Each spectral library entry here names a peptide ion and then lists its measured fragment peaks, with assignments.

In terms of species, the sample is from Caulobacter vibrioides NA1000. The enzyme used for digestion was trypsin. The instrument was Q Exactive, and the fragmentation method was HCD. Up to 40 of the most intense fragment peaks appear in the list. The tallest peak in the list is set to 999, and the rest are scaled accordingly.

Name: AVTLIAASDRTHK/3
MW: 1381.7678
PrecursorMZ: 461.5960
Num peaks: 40
110.071 650 immonium H
120.081 105
129.102 338 y1-18
130.086 271 y1-17
136.062 75
136.075 181
143.081 78 int. AA
143.118 999 a2
147.112 293 y1
171.112 387 b2
175.119 254
181.108 93
187.107 72
187.144 444 int. TL-28
199.181 85
201.086 71
201.123 72 int. VT
209.103 224
215.139 351 int. TL
219.031 85
272.161 76 b3
328.222 77 int. TLI
359.027 379
385.091 79
409.181 90
429.088 211
442.718 307
443.226 256 y8^2
452.766 90
463.240 93
480.221 231
499.772 322 y9^2
556.315 75 y10^2
606.838 313 y11^2
694.386 126
743.376 92 y6
807.472 73
814.414 131 y7
885.452 233 y8
904.522 72
Certainty: 0.99

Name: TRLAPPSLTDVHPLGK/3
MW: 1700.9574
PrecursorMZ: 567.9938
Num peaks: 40
120.081 446
129.102 609 y1-18
130.086 283 y1-17
136.062 403
136.076 290
147.113 352 y1
152.057 122
166.062 139
170.118 300
175.119 310
183.149 184
187.108 303 y2-17
204.134 337 y2
235.119 200 int. HP
251.150 209
260.058 312
270.169 485 b5^2
276.167 130 y5^2
301.060 235
301.690 260
414.272 730 y4
442.278 999 b4
514.714 180
525.283 173 y10-17^2
529.289 126
533.102 289
533.319 187
550.106 165
562.663 133
611.306 129 int. PPSLTD
650.399 206 y6
705.408 438 b7-18
723.414 637 b7
738.877 128
765.427 310 y7
786.411 139
836.503 251 b8
837.495 137
866.476 517 y8
1052.581 190 b10
Certainty: 0.99